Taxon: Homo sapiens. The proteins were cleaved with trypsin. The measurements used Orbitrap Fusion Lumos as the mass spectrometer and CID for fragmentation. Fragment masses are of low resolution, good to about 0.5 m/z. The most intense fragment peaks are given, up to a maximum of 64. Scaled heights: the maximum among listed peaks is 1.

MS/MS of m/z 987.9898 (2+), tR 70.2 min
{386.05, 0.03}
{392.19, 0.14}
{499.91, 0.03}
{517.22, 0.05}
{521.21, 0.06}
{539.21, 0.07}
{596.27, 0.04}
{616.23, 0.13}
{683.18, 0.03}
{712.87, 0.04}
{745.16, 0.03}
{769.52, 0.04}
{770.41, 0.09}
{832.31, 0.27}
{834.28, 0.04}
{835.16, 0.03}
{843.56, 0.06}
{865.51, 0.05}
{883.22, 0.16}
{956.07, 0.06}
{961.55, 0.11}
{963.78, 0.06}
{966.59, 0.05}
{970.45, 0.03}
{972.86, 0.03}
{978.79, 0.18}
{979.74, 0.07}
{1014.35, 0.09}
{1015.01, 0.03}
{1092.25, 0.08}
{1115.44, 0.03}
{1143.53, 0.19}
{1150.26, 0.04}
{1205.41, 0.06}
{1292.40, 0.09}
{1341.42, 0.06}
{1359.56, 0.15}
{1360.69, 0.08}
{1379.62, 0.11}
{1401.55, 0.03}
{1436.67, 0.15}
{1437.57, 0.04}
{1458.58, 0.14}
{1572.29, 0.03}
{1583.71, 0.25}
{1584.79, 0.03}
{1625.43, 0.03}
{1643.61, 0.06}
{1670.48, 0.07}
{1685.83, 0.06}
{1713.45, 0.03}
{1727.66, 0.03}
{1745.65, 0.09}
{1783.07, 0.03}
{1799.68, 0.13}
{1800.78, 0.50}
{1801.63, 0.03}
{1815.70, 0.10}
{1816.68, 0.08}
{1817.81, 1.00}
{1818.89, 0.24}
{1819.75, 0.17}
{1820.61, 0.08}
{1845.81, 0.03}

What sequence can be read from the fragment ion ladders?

For precursor m/z 987.9898 and charge 2+: neutral mass 1973.965 Da.

y ions, from the C-terminus, starting at water plus a proton (19.018):
y? 517.22: +498.20 = an unassigned stretch
y? 616.23: +99.01 = V
y? 745.16: +128.93 = E
y? 832.31: +87.15 = S
y? 961.55: +129.24 = E
y? 1092.25: +130.70 = M
y? 1205.41: +113.16 = L/I
y? 1292.40: +86.99 = S
y? 1379.62: +87.22 = S
y? 1436.67: +57.05 = G
y? 1583.71: +147.04 = F
The gap from the last y ion to the whole peptide (MH+) is 391.26, which corresponds to S with the terminal +304.21

b series, read from the N-terminus, starting from a proton (1.007):
b1 392.19: +391.18 = S with the terminal +304.21
b2 539.21: +147.02 = F
b3 596.27: +57.06 = G
b4 683.18: +86.91 = S
b5 770.41: +87.23 = S
b6 883.22: +112.81 = L/I
b7 1014.35: +131.13 = M
b8 1143.53: +129.18 = E
b10 1359.56: +216.03 = a gap (could be D + T, or E + S, in either order)
b11 1458.58: +99.02 = V
b13 1685.83: +227.25 = a gap (could be A + R, or L/I + N, or Q + V, in either order)
b14 1800.78: +114.95 = D
Beyond the last b ion, up to the whole peptide (MH+, less water): 156.18 = R

These steps get as far as (tmtpro)-SFGSSLMESEV<227.25>DR, leaving the gaps open. L is written for L/I.

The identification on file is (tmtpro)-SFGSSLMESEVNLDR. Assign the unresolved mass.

227.25 = NL (calculated 227.127)
Its calculated mass is 1973.969 Da, and the precursor gives 1973.965.

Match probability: 99%
Assignments: 1800.78 b_14, 832.31 y_7, 1583.71 y_14, 1143.53 b_8, 978.79 prec-H2O 2+, 883.22 b_6, 1359.56 b_10, 1436.67 y_13, 1458.58 b_11, 392.19 b_1, 616.23 y_5, 961.55 y_8, 1379.62 y_12, 1014.35 b_7, 770.41 b_5, 1292.40 y_11, 1092.25 y_9, 1360.69 b_10 13C, 539.21 b_2, 1205.41 y_10, 521.21 b_2-H2O, 1341.42 b_10-H2O, 1685.83 b_13, 517.22 y_4, 865.51 b_6-H2O, 1437.57 y_13 13C, 596.27 b_3, 1584.79 y_14 13C, 745.16 y_6, 386.05 y_3-NH3, 1115.44 a_8, 1801.63 b_14 13C, 683.18 b_4